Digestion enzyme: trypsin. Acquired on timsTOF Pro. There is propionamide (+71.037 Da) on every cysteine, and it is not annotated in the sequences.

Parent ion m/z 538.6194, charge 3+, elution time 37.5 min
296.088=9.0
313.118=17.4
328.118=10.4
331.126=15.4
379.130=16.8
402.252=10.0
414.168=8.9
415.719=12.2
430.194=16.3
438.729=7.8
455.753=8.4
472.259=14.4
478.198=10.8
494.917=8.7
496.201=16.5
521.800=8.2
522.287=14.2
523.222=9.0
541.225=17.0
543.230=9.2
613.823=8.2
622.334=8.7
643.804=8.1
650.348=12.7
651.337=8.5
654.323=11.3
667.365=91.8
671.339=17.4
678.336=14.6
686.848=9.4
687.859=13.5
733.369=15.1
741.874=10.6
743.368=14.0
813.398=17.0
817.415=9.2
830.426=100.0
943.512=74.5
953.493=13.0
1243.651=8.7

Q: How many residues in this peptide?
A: Length: 13 residues.

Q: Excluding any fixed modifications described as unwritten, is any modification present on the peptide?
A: No, nothing to report.

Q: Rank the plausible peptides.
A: {"LQESNVLYQHNLR": "99%"}

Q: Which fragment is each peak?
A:
y6: 830.426
y5: 667.365
y7: 943.512
internal ESN-H2O: 313.118
b6: 671.339
y6-NH3: 813.398
internal ESNV: 430.194
internal ESN: 331.126
y11-NH3(2+): 678.336
y7(2+): 472.259
y4-NH3: 522.287
y5-NH3: 650.348
y6(2+): 415.719
y12-H2O(2+): 741.874
y3: 402.252
y11(2+): 686.848
internal YQHN: 543.230
y10(2+): 622.334
y10: 1243.651
y8(2+): 521.800
y10-NH3(2+): 613.823

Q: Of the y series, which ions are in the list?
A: y3, y5, y6, y7, y8, y10 and y11.

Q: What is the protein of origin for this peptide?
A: Signal transducer and activator of transcription 3 (STAT3, P40763), residues 72 to 84.